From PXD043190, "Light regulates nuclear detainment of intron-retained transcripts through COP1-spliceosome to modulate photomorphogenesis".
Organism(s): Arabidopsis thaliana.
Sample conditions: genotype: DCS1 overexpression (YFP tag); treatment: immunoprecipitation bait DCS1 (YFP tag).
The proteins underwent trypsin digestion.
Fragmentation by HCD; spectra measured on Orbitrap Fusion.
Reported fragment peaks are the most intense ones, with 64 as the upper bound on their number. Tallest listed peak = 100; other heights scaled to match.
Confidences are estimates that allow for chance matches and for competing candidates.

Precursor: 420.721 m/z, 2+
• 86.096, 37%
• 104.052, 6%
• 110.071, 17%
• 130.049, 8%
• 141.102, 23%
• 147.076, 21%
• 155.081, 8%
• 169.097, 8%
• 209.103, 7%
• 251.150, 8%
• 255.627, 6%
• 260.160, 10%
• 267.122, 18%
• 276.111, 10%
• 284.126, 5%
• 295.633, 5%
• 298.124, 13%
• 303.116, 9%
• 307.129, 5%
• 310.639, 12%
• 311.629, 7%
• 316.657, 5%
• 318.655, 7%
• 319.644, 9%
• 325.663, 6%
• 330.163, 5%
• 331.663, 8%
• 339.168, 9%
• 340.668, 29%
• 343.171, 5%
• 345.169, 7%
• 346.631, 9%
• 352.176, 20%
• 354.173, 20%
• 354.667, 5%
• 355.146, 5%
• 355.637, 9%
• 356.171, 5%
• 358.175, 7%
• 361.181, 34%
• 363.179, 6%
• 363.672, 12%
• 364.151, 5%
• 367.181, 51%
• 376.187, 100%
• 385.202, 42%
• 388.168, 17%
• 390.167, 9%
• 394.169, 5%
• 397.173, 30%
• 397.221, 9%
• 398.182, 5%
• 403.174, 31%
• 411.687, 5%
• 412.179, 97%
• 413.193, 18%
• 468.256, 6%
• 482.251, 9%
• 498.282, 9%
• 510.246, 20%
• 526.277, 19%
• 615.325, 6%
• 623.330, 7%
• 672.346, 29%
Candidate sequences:
1. APGFAHLQ - 0.99
Explained intensity: 27%
Bonds covered: 7 of 7
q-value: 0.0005
Peptide ends: one end was not made by the enzyme
Residues the ladder does not order: none
Interpreted peaks: immonium L/I at 86.096 | immonium H at 110.071 | y(1)-NH3 at 130.049 | a(2) at 141.102 | y(1) at 147.076 | b(2) at 169.097 | y(2) at 260.160 | int(FAH) at 356.171 | y(7) 2+ at 385.202 | y(3) at 397.221 | int(GFAH) at 413.193 | y(4) at 468.256 | int(PGFAH) at 510.246 | y(5) at 615.325 | int(PGFAHL) at 623.330 | y(6) at 672.346